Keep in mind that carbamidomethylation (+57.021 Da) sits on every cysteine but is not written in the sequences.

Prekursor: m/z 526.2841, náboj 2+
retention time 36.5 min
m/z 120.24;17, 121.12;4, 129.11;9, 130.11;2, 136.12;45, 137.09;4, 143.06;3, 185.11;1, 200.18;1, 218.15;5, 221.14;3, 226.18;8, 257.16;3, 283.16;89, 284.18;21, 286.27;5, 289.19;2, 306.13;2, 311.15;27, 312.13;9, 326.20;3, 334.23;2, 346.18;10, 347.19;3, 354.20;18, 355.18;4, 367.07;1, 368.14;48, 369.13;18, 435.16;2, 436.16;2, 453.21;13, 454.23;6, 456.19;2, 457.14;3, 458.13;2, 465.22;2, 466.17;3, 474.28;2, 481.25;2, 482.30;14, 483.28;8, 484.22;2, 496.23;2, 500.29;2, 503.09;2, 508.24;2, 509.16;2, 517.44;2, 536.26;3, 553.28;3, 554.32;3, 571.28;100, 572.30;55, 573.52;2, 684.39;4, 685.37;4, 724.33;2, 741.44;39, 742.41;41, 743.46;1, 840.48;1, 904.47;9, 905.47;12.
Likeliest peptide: FYGIPQGAKA (0.99)
Modified residues: none
Monoisotopic mass: 1050.5498 Da
Mass error: +3.6 ppm
Share of listed intensity explained: 56%
Measured neutral mass: 1050.554 Da
Peptide ends: one end was not made by the enzyme
Order not fixed by the main ion series: P5-Q6, K9-A10
Fragment ions:
imm(Y): 136.12
y2: 218.15
a2: 283.16
y6^2: 286.27
y3: 289.19
b2: 311.15
y4: 346.18
b3: 368.14
a4: 453.21
y5-NH3: 457.14
b4: 481.25
y6-H2O: 553.28
y6: 571.28
y7: 684.39
y8: 741.44
y9: 904.47

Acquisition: The sample was prepared from Sus scrofa domesticus. Digestion: trypsin. Fragmentation was done with HCD. Expect fragment mass errors of up to 0.5 m/z.